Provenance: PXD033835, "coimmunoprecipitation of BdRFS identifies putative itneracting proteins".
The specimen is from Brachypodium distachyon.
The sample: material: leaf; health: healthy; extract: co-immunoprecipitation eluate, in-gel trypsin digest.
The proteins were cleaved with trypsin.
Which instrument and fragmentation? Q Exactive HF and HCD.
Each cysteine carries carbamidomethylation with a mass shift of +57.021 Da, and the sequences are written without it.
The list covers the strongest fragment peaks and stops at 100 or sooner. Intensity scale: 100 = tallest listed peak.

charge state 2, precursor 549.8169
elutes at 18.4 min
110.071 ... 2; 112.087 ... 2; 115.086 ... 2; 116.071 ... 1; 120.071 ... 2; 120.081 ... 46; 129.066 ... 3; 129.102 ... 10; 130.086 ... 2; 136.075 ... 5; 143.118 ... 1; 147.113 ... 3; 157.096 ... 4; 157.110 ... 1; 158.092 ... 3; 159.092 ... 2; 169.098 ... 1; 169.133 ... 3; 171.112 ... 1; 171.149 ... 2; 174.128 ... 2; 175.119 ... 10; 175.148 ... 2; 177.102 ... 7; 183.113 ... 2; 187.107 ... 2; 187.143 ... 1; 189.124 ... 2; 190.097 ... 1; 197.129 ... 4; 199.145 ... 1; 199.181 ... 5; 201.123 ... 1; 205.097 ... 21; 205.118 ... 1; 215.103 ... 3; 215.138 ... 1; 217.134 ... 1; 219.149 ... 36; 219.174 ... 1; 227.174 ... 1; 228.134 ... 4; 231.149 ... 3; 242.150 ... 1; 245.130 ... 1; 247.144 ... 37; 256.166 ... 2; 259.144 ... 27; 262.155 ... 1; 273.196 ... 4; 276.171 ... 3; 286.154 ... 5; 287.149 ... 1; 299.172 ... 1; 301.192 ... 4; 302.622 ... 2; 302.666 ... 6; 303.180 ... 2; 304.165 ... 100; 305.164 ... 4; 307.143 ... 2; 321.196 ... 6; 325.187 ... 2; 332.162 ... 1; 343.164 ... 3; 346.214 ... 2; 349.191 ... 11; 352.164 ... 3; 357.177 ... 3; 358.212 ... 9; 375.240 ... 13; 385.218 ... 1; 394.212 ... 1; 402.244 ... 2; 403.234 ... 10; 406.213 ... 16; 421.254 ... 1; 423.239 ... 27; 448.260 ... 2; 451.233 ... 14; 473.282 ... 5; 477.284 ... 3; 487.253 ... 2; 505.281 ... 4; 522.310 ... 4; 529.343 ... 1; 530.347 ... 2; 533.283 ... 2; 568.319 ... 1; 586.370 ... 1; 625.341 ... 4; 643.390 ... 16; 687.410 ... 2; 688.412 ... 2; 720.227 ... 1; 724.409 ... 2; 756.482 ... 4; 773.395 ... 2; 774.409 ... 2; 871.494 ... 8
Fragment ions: y1 +R 175.119, y2 +Q 303.180, y3 +V 402.244, y4 +A 473.282, y5 +L 586.370, y6 +G 643.390, y7 +L 756.482, y8 +D 871.494, b2 +GA 129.066, b3 +V 228.134, b4 +D 343.164, y1-H2O 157.110, y1-NH3 158.092, y2-NH3 286.154, y3-NH3 385.218, immonium R-NH3 112.087
Likeliest peptide: GAVDLGLAVQR [0.90]
Molecular formula: C47H83N15O15
Error: -0.1 ppm
Backbone bonds with an ion: 9 of 10
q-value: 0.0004
Protein's organism: Brachypodium distachyon